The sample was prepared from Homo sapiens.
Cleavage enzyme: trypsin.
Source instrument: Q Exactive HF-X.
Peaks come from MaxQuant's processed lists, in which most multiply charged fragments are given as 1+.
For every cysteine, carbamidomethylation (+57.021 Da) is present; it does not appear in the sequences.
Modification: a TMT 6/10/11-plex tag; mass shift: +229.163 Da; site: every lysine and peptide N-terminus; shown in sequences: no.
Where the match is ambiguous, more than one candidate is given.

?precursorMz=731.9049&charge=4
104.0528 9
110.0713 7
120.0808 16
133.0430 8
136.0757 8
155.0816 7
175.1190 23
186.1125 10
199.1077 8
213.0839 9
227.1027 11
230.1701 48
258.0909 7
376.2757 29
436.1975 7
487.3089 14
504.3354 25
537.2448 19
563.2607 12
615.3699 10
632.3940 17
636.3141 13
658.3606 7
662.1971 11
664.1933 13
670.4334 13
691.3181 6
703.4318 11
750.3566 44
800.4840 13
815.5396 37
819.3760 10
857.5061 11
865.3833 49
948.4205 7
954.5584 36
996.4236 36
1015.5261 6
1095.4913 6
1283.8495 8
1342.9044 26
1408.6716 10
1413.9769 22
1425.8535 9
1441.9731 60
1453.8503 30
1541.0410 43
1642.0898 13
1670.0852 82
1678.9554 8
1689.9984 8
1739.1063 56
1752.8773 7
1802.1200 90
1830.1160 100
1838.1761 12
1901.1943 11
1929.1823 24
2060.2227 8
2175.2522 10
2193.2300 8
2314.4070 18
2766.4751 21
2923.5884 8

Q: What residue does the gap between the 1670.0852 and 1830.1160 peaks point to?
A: For a gap of 160.0308, the match is cysteine (C) with carbamidomethylation, with residue mass 160.0306.

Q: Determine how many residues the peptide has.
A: Peptide length = 19 residues.

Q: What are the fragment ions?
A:
175.1190,y1 +R
436.1975,y3 +CT
537.2448,y4 +T
636.3141,y5 +V
750.3566,y6 +N
865.3833,y7 +N[+0.9840]
996.4236,y8 +M
1095.4913,y9 +V
815.5396,b3 +LKD
1342.9044,b6 +GKL
1441.9731,b7 +V
1541.0410,b8 +V
1670.0852,b9 +E
1830.1160,b10 +C
1929.1823,b11 +V
2060.2227,b12 +M
2175.2522,b13 +N[+0.9840]
1413.9769,a7
1642.0898,a9
1802.1200,a10
1901.1943,a11
104.0528,immonium M
133.0430,immonium C(cam)
230.1701,whole tag

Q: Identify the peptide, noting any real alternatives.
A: LKDGKLVVECVMN[+0.9840]NVTCTR
ID confidence: 98%

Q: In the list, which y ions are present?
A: y1, y3, y4, y5, y6, y7, y8 and y9.

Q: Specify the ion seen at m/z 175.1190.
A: That's y1 at m/z 175.1190, in other words the last residue (R), charge 1+.

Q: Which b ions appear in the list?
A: b3, b6, b7, b8, b9, b10, b11, b12 and b13.

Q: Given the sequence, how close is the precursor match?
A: The calculated m/z equals 731.9048; accordingly, the error equals +0.1 ppm.